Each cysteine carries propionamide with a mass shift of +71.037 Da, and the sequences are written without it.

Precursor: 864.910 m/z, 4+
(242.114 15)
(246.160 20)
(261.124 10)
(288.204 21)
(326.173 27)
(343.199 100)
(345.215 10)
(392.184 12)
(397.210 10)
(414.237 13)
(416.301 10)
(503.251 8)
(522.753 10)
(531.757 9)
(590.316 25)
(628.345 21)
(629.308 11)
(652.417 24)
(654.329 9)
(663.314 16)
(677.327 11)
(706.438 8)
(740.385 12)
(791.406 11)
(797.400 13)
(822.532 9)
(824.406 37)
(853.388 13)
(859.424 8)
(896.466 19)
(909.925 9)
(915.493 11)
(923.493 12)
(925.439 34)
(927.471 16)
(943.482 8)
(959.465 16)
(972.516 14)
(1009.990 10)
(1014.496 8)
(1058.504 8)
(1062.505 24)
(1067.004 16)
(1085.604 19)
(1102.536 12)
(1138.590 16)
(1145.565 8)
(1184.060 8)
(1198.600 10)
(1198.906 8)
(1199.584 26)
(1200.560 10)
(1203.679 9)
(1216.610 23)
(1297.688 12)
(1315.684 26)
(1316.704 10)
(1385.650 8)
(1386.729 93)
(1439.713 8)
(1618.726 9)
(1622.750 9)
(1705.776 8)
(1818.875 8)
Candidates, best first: {"YPIEHGIITNWDDM(ox)EKIWHHTFYN(-nh3)ELR": "30%"}
Observed mass: 3455.611 Da
Fragment assignments: 261.12 (b2) | 288.20 (y2) | 503.25 (b4) | 522.75 (y8-H2O(2+)) | 531.76 (y8(2+)) | 654.33 (b11-NH3(2+)) | 677.33 (y5) | 824.41 (y6) | 923.49 (b8) | 925.44 (y7) | 1062.51 (y8) | 1138.59 (b10) | 1385.65 (y10) | 1439.71 (b12)

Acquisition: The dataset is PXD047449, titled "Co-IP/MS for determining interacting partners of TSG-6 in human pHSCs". Taxon: Homo sapiens. Recorded for this sample: material: primary hepatic stellate cells; treatment: vehicle (PBS); time: 1 h; extract: anti-His tag co-immunoprecipitation. Protease for the digest: trypsin. Fragmentation: HCD; instrument: Orbitrap Fusion.